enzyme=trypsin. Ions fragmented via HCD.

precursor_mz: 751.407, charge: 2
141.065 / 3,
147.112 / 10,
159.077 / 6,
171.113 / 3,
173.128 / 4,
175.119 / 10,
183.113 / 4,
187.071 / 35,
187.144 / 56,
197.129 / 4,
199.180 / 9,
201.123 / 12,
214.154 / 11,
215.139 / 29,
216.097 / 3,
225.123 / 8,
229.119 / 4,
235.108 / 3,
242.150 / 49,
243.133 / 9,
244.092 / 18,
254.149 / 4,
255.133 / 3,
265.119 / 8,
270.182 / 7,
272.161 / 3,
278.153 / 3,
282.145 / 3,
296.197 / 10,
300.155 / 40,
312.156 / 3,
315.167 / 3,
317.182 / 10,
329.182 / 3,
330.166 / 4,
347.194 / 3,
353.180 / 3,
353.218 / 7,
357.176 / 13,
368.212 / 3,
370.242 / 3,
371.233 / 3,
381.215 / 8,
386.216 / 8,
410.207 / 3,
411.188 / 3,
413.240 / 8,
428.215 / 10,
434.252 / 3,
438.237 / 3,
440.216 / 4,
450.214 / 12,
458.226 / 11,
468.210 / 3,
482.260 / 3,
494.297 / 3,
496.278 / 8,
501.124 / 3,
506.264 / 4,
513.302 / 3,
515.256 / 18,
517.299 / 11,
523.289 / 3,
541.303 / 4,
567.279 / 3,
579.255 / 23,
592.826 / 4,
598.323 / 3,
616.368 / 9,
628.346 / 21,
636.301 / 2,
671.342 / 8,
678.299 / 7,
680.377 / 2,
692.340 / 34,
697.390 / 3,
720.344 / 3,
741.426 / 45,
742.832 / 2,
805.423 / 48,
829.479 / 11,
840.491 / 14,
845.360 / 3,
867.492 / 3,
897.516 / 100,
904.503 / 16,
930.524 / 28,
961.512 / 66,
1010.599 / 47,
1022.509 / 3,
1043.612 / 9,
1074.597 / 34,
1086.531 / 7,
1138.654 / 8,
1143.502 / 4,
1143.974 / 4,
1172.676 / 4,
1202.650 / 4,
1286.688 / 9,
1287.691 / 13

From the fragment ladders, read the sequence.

Converting the precursor at m/z 751.407 (2+) to neutral mass gives 1500.799 Da.

y-ion ladder, read starting at the C-terminus, from H2O plus a proton (19.018):
y1 175.119: +156.101 = R
y3 450.214: +275.095 = maybe M(+15.99) + Q; order not shown
y4 579.255: +129.041 = E
y5 692.340: +113.085 = L/I
y6 805.423: +113.083 = L/I
y 961.512: +156.089 = maybe R, or G + V; order not shown
y 1074.597: +113.085 = L/I
y 1202.650: +128.053 = Q
Whole peptide (MH+) minus the last y ion: 299.16 = maybe L/I + W; order not shown

Reading from the N-terminal end, the b series starts at a proton (1.007):
b 187.071: +186.064 = maybe W, or A + D, or E + G; order not shown
b 300.155: +113.084 = L/I
b 428.215: +128.060 = Q
b 541.303: +113.088 = L/I
b 598.323: +57.020 = G
b 697.390: +99.067 = V

So far the sequence reads [186.064 Da]LQLGVLLE[275.095 Da]R, with masses in place of the unread parts. L stands for leucine or isoleucine, which have the same mass.

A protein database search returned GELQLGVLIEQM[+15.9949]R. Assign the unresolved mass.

186.064 Da is GE, whose residues add up to 186.064.
275.095 Da is QM[+15.9949], whose residues add up to 275.094.
Calculated mass 1500.797 Da; observed 1500.799 Da.

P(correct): 0.99
Peak annotations: 897.516 (y8-CH4SO), 961.512 (y8), 805.423 (y6), 1010.599 (y9-CH4SO), 741.426 (y6-CH4SO), 300.155 (b3), 187.071 (b2), 692.340 (y5), 1074.597 (y9), 579.255 (y4), 515.256 (y4-CH4SO), 840.491 (y7-CH4SO), 450.214 (y3), 428.215 (b4), 175.119 (y1), 1138.654 (y10-CH4SO), 386.216 (y3-CH4SO), 270.182 (internal-LGV), 159.077 (a2), 541.303 (b5), 1202.650 (y10), 592.826 (y10-H2O++), 410.207 (b4-H2O), 411.188 (b4-NH3), 272.161 (a3), 282.145 (b3-H2O), 598.323 (b6), 697.390 (b7), 523.289 (b5-H2O), 513.302 (a5)